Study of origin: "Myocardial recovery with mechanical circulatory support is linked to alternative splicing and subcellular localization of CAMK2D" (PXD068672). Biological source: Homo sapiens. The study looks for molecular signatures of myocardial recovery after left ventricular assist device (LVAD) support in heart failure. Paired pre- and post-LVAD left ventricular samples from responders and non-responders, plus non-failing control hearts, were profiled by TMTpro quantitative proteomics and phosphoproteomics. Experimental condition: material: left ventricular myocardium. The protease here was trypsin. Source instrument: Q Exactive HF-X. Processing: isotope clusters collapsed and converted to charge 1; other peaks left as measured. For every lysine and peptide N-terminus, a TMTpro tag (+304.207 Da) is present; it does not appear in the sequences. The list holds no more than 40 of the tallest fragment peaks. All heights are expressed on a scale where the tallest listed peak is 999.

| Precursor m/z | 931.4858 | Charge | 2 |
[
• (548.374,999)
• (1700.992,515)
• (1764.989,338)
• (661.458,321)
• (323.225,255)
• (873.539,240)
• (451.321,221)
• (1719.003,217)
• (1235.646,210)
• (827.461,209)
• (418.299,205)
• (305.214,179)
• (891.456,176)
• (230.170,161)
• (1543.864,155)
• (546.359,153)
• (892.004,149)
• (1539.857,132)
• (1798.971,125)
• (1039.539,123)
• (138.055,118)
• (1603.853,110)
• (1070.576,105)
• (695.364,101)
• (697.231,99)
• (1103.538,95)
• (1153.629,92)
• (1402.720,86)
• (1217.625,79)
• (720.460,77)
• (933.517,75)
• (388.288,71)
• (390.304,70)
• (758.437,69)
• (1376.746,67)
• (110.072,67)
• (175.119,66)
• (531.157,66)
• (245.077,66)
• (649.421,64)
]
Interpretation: LQM[Oxidation]ES[Phospho]PDLPK (confidence 99%)
Theoretical neutral mass: 1860.9553 Da
Intensity explained: 41%
From protein: Cyclin-dependent kinase 18 (CDK18, Q07002)
Residues: 113-122
Peak assignments: y1 451.32 | y2 548.37 | y3 661.46 | y5 873.54 | b1 418.30 | b2 546.36 | b4-CH4SO 758.44 | b5-H3PO4 891.46 | b7-H3PO4 1103.54 | a1 390.30 | intact tag 305.21